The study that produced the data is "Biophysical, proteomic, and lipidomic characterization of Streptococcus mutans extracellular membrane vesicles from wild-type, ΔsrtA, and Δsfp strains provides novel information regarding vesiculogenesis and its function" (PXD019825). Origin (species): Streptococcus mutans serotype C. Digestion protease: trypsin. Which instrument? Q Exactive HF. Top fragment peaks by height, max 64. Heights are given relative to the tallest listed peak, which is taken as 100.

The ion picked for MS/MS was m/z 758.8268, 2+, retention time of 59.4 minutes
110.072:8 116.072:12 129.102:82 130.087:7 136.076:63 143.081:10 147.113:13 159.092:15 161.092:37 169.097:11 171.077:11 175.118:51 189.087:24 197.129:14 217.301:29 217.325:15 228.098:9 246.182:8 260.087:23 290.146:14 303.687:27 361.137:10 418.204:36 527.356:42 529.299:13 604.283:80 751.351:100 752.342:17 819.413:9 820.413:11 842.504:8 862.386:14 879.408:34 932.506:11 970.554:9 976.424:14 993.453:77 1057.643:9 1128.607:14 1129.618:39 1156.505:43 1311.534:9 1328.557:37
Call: TSGDYNQFWQDR
Confidence in the match: high, 99%
Molecular formula: C66H89N19O23 | Monoisotopic mass: 1515.6379 Da | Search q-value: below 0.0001 | From protein: Xaa-Pro dipeptidyl-peptidase (pepX, Q8DVS2) | Residues: 437-448 | Residues the ladder does not order: T1-S2, G3-D4
Fragment ions: Imm-Y = 136.076; Imm-W = 159.092; a2 = 161.092; b2-H2O = 171.077; y1 = 175.118; b2 = 189.087; b3-H2O = 228.098; int(SGD) = 260.087; y2 = 290.146; b4 = 361.137; y3 = 418.204; y4 = 604.283; y5 = 751.351; y6-NH3 = 862.386; y6 = 879.408; y7-NH3 = 976.424; y7 = 993.453; y8 = 1156.505; y10-NH3 = 1311.534; y10 = 1328.557